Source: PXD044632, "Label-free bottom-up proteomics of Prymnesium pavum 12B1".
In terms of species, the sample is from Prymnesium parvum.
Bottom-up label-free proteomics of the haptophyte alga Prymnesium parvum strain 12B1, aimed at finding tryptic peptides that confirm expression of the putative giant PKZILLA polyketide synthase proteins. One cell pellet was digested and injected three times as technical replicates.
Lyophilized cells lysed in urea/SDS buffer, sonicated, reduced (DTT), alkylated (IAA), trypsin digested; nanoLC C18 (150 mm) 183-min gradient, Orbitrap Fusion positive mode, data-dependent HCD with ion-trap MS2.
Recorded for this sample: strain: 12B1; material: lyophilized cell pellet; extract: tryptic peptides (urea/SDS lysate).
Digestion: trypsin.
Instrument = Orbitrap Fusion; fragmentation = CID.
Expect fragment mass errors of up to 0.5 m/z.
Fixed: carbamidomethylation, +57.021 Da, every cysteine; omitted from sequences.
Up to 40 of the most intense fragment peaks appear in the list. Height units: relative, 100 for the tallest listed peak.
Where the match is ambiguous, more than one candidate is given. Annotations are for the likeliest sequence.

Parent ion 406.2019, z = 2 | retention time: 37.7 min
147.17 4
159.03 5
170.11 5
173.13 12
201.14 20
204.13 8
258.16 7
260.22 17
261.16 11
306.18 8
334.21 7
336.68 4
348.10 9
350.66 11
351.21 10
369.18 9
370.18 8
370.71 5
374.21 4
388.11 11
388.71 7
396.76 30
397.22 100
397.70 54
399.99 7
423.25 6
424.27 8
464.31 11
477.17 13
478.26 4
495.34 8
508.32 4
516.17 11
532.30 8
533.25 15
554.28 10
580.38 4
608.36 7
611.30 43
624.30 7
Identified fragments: y1 at 147.17, y2 at 204.13, y3 at 351.21, y4 at 464.31, y5 at 611.30, y5^2+ at 306.18, y6^2+ at 370.71, b2 at 201.14, b3 at 348.10, b5 at 608.36, y3-17 at 334.21, a2 at 173.13, a5 at 580.38, p-18^2+ at 397.22
First choice: AEM(ox)IFGK
Probability: 99%
Also possible: none close
Mass error: -6.6 ppm; Backbone bonds with an ion: 6 of 6; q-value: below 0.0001; Source protein: 60S acidic ribosomal protein P0 (AB1Y20_015062, A0AB34JZA0); Position in protein: 48-54; Precursor neutral mass: 810.389 Da